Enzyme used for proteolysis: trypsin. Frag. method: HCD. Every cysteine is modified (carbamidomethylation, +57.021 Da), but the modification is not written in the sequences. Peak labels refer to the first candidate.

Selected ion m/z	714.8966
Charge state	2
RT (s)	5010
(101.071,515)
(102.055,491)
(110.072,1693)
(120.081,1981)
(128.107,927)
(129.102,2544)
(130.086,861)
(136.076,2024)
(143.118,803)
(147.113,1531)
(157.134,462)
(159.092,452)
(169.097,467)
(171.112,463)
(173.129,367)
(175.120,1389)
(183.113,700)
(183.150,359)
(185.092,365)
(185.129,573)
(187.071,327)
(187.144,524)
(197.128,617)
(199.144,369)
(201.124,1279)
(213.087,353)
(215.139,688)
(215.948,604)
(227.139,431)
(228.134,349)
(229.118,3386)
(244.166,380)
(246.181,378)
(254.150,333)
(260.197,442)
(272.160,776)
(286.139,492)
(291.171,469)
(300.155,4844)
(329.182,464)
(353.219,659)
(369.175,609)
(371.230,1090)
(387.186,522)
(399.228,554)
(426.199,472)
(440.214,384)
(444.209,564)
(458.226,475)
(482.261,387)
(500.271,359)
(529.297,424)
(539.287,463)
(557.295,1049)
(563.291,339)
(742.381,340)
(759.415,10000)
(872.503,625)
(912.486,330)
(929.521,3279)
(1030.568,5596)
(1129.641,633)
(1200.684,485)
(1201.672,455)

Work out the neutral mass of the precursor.
Neutral mass = 2 × (m/z − 1.00728) = 1427.779 Da.

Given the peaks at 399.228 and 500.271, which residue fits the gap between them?
Observed 101.043, residue mass 101.048, matched to threonine (T).

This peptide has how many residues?
Residue count: 13.

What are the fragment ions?
y1+ at 175.120, y4+ at 563.291, y6+ at 759.415, y7+ at 872.503, y8+ at 929.521, y9+ at 1030.568, y10+ at 1129.641, y11+ at 1200.684, b2+ at 229.118, b3+ at 300.155, b4+ at 399.228, b5+ at 500.271, b6+ at 557.295, y6-NH3+ at 742.381, y8-NH3+ at 912.486, b5-H2O+ at 482.261, b6-H2O+ at 539.287, a2+ at 201.124, a3+ at 272.160, a4+ at 371.230, a6+ at 529.297, internal AV-CO at 143.118, internal AV at 171.112, internal DA at 187.071, internal PV at 197.128, internal DAV at 286.139, internal AVTG at 329.182, internal DAVT at 387.186, imm. W at 159.092

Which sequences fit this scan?
IDAVTGIPVTTWR [0.99]